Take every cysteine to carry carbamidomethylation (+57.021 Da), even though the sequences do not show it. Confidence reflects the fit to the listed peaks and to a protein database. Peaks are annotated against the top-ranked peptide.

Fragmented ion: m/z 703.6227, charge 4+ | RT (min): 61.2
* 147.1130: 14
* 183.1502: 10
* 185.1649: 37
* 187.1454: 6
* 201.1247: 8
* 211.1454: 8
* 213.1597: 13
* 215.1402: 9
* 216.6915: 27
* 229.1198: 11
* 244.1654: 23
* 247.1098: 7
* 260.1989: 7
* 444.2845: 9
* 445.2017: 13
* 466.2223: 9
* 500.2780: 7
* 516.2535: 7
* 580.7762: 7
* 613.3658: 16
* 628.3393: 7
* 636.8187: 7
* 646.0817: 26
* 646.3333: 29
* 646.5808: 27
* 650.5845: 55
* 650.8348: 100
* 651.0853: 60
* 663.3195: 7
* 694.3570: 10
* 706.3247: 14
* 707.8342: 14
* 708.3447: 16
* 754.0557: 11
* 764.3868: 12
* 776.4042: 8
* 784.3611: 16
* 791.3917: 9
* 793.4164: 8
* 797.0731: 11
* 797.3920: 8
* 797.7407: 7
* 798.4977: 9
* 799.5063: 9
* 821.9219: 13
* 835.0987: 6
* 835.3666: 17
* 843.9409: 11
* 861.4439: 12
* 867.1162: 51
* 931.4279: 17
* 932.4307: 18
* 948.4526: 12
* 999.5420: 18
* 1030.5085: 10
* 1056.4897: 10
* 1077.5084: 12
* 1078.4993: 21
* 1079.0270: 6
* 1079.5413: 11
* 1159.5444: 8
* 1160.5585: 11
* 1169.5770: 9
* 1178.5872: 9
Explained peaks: y1 = 147.11 | a2 = 185.16 | b2 = 213.16 | y2 = 244.17 | y4 = 444.28 | y14^3 = 500.28 | y12^2 = 636.82 | y18^3 = 646.33 | y24^4 = 650.58 | y24^4 13C = 650.83 | y24^4 13C2 = 651.09 | y21^3 = 754.06 | y15^2 = 793.42 | y22^3 = 797.07 | y16^2 = 843.94 | y24^3 = 867.12
First choice: LVPLEHGEIHTSLINGRPSSDDLSPK
Match probability: 90%
Other candidates: nothing close
PTMs: none
Formula: C122H199N35O41
Monoisotopic mass: 2810.4563 Da
Precursor error: +1.9 ppm
Bond coverage: 11 of 25
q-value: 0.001
Measured neutral mass: 2810.462 Da
Order not shown by the fragments: L1-V2, P3-L4, H6-E8, I9-H10, N15-D22, L23-S24

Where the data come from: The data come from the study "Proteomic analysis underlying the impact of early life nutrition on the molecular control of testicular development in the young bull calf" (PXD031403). Species of origin: Bos taurus. Recorded for this sample: material: testes parenchyma. Digestion protease: trypsin. Run on Q Exactive, fragmented with HCD.